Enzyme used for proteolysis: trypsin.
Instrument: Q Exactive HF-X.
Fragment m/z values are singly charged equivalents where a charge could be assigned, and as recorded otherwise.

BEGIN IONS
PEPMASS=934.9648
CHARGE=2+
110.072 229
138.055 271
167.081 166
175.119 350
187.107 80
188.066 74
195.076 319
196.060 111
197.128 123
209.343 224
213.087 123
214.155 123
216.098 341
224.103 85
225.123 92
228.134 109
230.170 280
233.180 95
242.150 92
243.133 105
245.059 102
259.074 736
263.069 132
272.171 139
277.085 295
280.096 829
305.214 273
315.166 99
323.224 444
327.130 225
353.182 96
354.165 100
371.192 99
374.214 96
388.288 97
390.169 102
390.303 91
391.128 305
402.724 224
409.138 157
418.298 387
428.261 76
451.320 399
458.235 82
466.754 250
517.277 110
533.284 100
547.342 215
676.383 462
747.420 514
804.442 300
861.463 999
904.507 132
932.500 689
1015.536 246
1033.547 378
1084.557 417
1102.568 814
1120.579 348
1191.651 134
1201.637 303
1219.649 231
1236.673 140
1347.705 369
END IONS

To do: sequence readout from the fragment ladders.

The precursor at m/z 934.9648 with charge 2+ has a neutral mass of 1867.915 Da.

b ladder from the N-terminus, baseline proton = 1.007:
b1 418.298: +417.291 = L/I with the terminal +304.21
b2 547.342: +129.044 = E
b3 676.383: +129.041 = E
b4 747.420: +71.037 = A
b5 804.442: +57.022 = G
b6 861.463: +57.021 = G
b7 932.500: +71.037 = A
b8 1033.547: +101.047 = T
b9 1120.579: +87.032 = S
b10 1219.649: +99.070 = V
b11 1347.705: +128.056 = Q
Subtract the last b ion from the whole peptide (MH+, less water): 503.21 = a gap, left open

Result: (tmtpro)-LEEAGGATSVQ{503.21}, incomplete where a mass is shown. I and L are not distinguished.

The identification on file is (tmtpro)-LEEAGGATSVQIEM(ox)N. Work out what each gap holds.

Gap 503.21 -> IEM(ox)N (503.205)
Its calculated mass is 1867.916 Da, and the precursor gives 1867.915.

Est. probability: 0.99
Ions assigned:
187.107  SV internal
214.155  QI-CO internal
216.098  y2-CH4SO
225.123  IE-H2O internal
228.134  VQ internal
242.150  QI internal
243.133  IE internal
259.074  EM(ox)-H2O internal
263.069  y2-NH3
277.085  EM(ox) internal
280.096  y2
305.214  intact tag
315.166  SVQ internal
353.182  QIE-H2O internal
371.192  QIE internal
390.169  IEM(ox) internal
390.303  a1
391.128  y3-H2O
409.138  y3
418.298  b1
547.342  b2
676.383  b3
747.420  b4
804.442  b5
861.463  b6
904.507  a7
932.500  b7
1015.536  b8-H2O
1033.547  b8
1102.568  b9-H2O
1120.579  b9
1191.651  a10
1201.637  b10-H2O
1219.649  b10
1347.705  b11